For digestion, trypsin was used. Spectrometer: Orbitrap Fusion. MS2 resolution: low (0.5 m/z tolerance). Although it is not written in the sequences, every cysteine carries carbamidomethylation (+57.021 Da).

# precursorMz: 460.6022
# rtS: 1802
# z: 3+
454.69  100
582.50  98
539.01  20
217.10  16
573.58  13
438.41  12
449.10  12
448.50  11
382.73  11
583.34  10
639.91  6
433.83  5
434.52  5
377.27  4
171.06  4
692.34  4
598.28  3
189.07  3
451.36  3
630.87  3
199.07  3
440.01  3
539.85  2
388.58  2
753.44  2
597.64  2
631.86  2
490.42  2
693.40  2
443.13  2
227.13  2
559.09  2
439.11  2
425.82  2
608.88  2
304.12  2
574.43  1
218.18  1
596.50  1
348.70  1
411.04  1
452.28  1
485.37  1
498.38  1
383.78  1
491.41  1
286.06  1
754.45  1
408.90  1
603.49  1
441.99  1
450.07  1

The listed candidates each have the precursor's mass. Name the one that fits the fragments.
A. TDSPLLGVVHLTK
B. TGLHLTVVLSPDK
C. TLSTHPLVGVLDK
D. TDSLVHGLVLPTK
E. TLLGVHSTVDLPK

Best fit: A
b and y ions with a match: 12 for A, 4 for B, 4 for C, 5 for D and 6 for E.

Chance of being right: 0.99
Peaks accounted for: a2 at 189.07, b2-18 at 199.07, b2 at 217.10, y7^2+ at 377.27, y8^2+ at 433.83, precursor-18^3+ at 454.69, y10^2+ at 539.01, y11-18^2+ at 573.58, y11^2+ at 582.50, y12-18^2+ at 630.87, y12^2+ at 639.91, y7 at 753.44, y7 13C at 754.45